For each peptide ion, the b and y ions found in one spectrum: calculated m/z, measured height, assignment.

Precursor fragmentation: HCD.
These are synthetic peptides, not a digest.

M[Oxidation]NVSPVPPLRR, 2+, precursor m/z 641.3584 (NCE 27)
175.119 100 y1
262.086 53 b2
319.708 23 y5(2+)
331.220 15 y2
361.154 63 b3
417.769 25 y7(2+)
448.186 60 b4
510.819 15 y9(2+)
638.410 59 y5
644.307 30 b6
834.531 60 y7
921.563 28 y8
1107.598 24 b10

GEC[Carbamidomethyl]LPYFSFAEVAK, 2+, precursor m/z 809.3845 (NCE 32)
147.113 2 y1
187.071 13 b2
218.150 5 y2
317.218 4 y3
347.102 95 b3
446.261 7 y4
460.186 4 b4
517.298 10 y5
557.239 1 b5
579.795 10 y10(2+)
664.366 6 y6
751.398 14 y7
898.467 16 y8
1061.530 10 y9
1158.583 100 y10
1271.667 6 y11
1431.698 1 y12

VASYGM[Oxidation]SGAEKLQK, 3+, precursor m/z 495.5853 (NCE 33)
147.113 60 y1
171.113 81 b2
258.145 40 b3
275.171 13 y2
388.255 13 y3
504.263 32 y9(2+)
516.350 16 y4
532.774 100 y10(2+)
614.306 43 y11(2+)
645.393 14 y5
657.822 72 y12(2+)
693.340 53 y13(2+)
773.452 30 y7
860.484 50 y8
1064.541 30 y10

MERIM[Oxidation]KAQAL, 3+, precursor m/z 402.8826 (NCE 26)
132.102 19 y1
203.139 8 y2
209.099 1 b3(2+)
261.090 2 b2
331.198 1 y3
339.159 1 b5(2+)
402.235 1 y4
403.207 11 b6(2+)
438.725 3 b7(2+)
473.779 19 y8(2+)
502.754 3 b8(2+)
530.276 7 b4
538.300 100 y9(2+)
677.311 6 b5
790.449 1 y7
805.406 1 b6
876.443 1 b7

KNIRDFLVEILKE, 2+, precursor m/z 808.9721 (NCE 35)
148.060 58 y1
276.155 72 y2
389.239 23 y3
444.259 12 b7(2+)
493.793 21 b8(2+)
558.314 95 b9(2+)
614.856 37 b10(2+)
627.357 13 b5
671.398 13 b11(2+)
735.446 9 b12(2+)
887.510 15 b7
986.578 24 b8
1115.621 100 b9
1228.705 47 b10
1341.789 45 b11

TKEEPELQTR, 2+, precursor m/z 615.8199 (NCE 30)
175.119 2 y1
230.150 37 b2
276.167 3 y2
359.193 20 b3
372.206 3 y6(2+)
404.225 3 y3
488.235 17 b4
517.309 8 y4
565.296 18 y9(2+)
646.352 2 y5
714.330 1 b6
743.405 95 y6
827.415 1 b7
872.447 39 y7
955.473 1 b8
1001.490 100 y8

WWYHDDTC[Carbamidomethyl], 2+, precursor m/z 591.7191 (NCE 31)
179.048 100 y1
280.096 17 y2
373.166 9 b2
405.640 1 y6(2+)
502.698 1 b7(2+)
510.150 1 y4
536.229 2 b3
647.209 25 y5
673.288 2 b4
788.315 2 b5
810.272 31 y6
903.342 8 b6
996.352 19 y7
1004.390 5 b7

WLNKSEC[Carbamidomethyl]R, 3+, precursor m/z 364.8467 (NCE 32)
175.119 37 y1
300.171 2 b2
335.150 54 y2
340.163 17 y5(2+)
397.185 15 y6(2+)
453.727 6 y7(2+)
464.192 30 y3
551.224 100 y4
679.319 34 y5
793.362 14 y6

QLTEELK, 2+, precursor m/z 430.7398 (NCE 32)
147.113 75 y1
242.150 10 b2
260.197 87 y2
310.169 11 y5(2+)
343.198 2 b3
389.239 37 y3
518.282 42 y4
619.330 100 y5
714.367 3 b6
732.414 10 y6

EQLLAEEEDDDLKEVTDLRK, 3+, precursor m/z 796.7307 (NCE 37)
147.113 11 y1
258.108 72 b2
303.214 6 y2
371.193 28 b3
416.298 100 y3
494.793 4 y8(2+)
531.325 10 y4
551.335 10 y9(2+)
632.373 20 y5
666.362 8 y11(2+)
723.875 5 y12(2+)
731.441 29 y6
788.397 12 y13(2+)
852.918 15 y14(2+)
860.484 55 y7
917.439 10 y15(2+)
952.958 20 y16(2+)
988.579 29 y8
1009.500 9 y17(2+)
1101.663 17 y9
1216.690 10 y10
1331.717 10 y11
1446.743 9 y12
1575.786 4 y13

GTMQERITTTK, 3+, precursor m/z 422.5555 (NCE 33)
147.113 65 y1
159.076 26 b2
175.108 3 y3(2+)
248.160 38 y2
349.208 13 y3
360.224 7 y6(2+)
424.745 26 y7(2+)
450.256 12 y4
488.775 76 y8(2+)
554.295 100 y9(2+)
563.340 4 y5
604.819 2 y10(2+)
719.441 6 y6
816.403 12 b7
848.484 16 y7
917.451 8 b8
976.542 9 y8

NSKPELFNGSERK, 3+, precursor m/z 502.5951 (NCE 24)
147.113 18 y1
202.082 10 b2
288.659 7 y5(2+)
345.680 19 y6(2+)
419.214 12 y7(2+)
465.738 4 b8(2+)
494.248 8 b9(2+)
519.289 6 y4
556.273 10 b5
576.310 32 y5
588.804 100 y10(2+)
652.852 26 y11(2+)
669.357 35 b6
690.353 35 y6
696.367 20 y12(2+)
816.425 13 b7
837.421 6 y7